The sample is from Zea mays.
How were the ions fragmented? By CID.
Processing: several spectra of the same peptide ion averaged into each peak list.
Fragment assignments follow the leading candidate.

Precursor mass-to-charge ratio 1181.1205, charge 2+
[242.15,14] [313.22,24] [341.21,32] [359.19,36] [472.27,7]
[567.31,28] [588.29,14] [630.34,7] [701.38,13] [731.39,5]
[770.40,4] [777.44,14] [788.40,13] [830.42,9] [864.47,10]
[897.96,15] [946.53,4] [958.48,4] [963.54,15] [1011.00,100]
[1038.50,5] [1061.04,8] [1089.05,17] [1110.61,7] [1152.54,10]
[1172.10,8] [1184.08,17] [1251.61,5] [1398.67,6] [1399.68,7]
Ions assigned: y3 +PDK = 359.19 | y4 +I = 472.27 | y6 +GT = 630.34 | y7 +T = 731.39 | y8 +G = 788.40 | y10 +SY = 1038.50 | y11 +N = 1152.54 | y12 +V = 1251.61 | y13 +F = 1398.67 | y17^2 = 897.96 | y19^2 +PE = 1011.00 | y21^2 +GV = 1089.05 | b3 +AIG = 242.15 | b4 +V = 341.21 | b6 +PE = 567.31 | b8 +PL = 777.44 | b9 +S = 864.47 | b10 +V = 963.54 | b11 +F = 1110.61 | y8-18 = 770.40 | a4 = 313.22 | p-18^2 = 1172.10 | y13 isotope = 1399.68
Candidate: AIGVPEPLSVFVNSYGTGTIPDK
Confidence: confident
Alternatives: none found
Bonds covered: 15 of 22
Order not fixed by the main ion series: A1-I2, P5-E6, P7-L8, S14-Y15, G18-T19, P21-K23